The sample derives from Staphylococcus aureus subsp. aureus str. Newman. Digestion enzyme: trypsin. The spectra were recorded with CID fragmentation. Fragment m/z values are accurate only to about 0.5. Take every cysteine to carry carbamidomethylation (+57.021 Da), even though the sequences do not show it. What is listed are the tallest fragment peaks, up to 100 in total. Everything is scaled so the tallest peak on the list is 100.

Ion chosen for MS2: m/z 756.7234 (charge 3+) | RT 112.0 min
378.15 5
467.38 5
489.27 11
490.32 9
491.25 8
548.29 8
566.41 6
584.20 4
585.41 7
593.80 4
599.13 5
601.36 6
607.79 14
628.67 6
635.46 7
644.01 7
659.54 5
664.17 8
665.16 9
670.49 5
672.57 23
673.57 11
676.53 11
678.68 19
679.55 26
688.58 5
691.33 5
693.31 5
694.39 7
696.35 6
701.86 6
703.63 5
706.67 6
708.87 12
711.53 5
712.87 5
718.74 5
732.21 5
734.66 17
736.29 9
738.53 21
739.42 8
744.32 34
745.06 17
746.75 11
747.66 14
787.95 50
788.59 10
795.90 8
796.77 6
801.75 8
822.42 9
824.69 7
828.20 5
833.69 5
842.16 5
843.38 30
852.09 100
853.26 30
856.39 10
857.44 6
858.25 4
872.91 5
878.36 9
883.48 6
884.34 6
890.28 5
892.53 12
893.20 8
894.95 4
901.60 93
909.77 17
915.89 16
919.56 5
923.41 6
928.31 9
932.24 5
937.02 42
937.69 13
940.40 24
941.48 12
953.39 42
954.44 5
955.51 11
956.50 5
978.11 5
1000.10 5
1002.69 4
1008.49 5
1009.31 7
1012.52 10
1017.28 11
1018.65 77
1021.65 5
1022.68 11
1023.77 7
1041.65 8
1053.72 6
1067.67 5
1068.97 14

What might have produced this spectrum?
1) MTYAVQSALQQAVELSQQHK[Label:13C(6)15N(2)] [firm]

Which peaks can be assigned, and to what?
548.29 [y4+] | 566.41 [b5+] | 635.46 [y5+] | 679.55 [y18+++] | 694.39 [b6+] | 708.87 [y12++] | 744.32 [y13++] | 787.95 [y14++] | 852.09 [y15++] | 901.60 [y16++] | 937.02 [y17++] | 1018.65 [y18++] | 1068.97 [y19++]

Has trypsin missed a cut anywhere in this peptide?
It has none.

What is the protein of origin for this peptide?
Chaperone protein ClpB (clpB, Q99VB5), residues 6 to 25.

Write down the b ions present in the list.
b5 and b6.

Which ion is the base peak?
That peak, m/z 852.09, is y15++: the last 15 residues (QSALQQAVELSQQHK), charge 2+.